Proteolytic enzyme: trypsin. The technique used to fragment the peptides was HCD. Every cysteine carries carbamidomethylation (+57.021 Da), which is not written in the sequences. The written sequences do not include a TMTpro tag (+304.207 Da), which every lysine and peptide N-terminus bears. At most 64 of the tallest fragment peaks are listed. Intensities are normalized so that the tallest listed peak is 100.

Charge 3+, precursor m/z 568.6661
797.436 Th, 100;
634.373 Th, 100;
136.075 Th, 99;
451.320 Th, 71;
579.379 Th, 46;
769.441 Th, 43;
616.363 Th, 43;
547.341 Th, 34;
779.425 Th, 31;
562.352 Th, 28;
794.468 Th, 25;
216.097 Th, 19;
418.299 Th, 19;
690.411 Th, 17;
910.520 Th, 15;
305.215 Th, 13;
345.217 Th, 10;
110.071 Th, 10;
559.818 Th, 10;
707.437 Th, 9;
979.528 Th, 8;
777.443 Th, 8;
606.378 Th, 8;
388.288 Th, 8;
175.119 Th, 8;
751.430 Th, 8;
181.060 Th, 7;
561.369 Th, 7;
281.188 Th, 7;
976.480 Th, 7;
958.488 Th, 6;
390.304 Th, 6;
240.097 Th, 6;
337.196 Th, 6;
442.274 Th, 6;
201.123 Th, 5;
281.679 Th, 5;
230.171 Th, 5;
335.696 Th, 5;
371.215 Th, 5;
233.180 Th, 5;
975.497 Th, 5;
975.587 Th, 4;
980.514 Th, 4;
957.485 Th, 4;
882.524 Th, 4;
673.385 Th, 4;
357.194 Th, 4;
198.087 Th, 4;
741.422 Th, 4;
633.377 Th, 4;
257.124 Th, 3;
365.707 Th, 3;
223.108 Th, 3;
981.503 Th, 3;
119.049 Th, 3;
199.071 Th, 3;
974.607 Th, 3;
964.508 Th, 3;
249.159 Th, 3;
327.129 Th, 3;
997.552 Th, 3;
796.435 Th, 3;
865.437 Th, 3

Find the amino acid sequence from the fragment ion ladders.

The precursor's neutral mass is 1702.976 Da, given m/z 568.6661 and charge 3+.

y-ion ladder, read starting at the C-terminus, from H2O plus a proton (19.018):
y1 451.320: +432.302 = K(+304.21)
y2 579.379: +128.059 = Q
y3 707.437: +128.058 = Q
y4 794.468: +87.031 = S
The last y ion falls 909.52 short of MH+, which corresponds to residues left unassigned

Starting from a proton (1.007), the b series reads from the N-terminus:
b1 418.299: +417.292 = L/I with the terminal +304.21
b2 547.341: +129.042 = E
b3 634.373: +87.032 = S
b4 797.436: +163.063 = Y
b5 910.520: +113.084 = L/I
b6 997.552: +87.032 = S
Difference between MH+ less water and the last b ion: 688.42 = residues left unassigned

Peptide: LESYISQQK | calculated mass: 1702.975 Da. The mass differences alone cannot distinguish L from I.

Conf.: 99%
Marked peaks: 451.320 [y1], 579.379 [y2], 707.437 [y3], 794.468 [y4], 418.299 [b1], 547.341 [b2], 634.373 [b3], 797.436 [b4], 910.520 [b5], 997.552 [b6], 561.369 [y2-H2O], 562.352 [y2-NH3], 281.679 [y2-NH3^2], 690.411 [y3-NH3], 777.443 [y4-NH3], 616.363 [b3-H2O], 779.425 [b4-H2O], 390.304 [a1], 606.378 [a3], 769.441 [a4], 882.524 [a5], 198.087 [int. SQ-H2O], 201.123 [int. IS], 216.097 [int. SQ], 257.124 [int. QQ], 136.075 [Imm-Y], 305.215 [whole tag]